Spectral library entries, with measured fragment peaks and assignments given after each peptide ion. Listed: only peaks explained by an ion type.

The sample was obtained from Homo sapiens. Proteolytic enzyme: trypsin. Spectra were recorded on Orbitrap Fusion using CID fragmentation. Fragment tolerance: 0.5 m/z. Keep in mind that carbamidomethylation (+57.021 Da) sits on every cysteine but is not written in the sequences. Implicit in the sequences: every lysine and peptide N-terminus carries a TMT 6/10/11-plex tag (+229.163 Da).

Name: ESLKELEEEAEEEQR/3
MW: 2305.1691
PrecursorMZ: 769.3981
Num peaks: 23
458.93 18 b(4)^2
523.48 49 b(5)^2
561.28 22 y(4)
580.04 33 b(6)^2
644.53 65 b(7)^2
708.99 73 b(8)^2
743.02 17 y(6)-18
760.87 51 y(6)
773.44 22 b(9)^2
809.00 56 b(10)^2
873.80 100 b(11)^2
890.18 23 y(7)
891.35 9 y(7)+i
938.03 74 b(12)^2
974.57 35 y(14)^2
993.46 9 b(13)-18^2
1002.15 71 b(13)^2
1019.12 22 y(8)
1020.24 9 y(8)+i
1067.00 29 b(14)^2
1148.21 13 y(9)
1261.33 12 y(10)
1262.31 8 y(10)+i
Estimated confidence: secure, 99%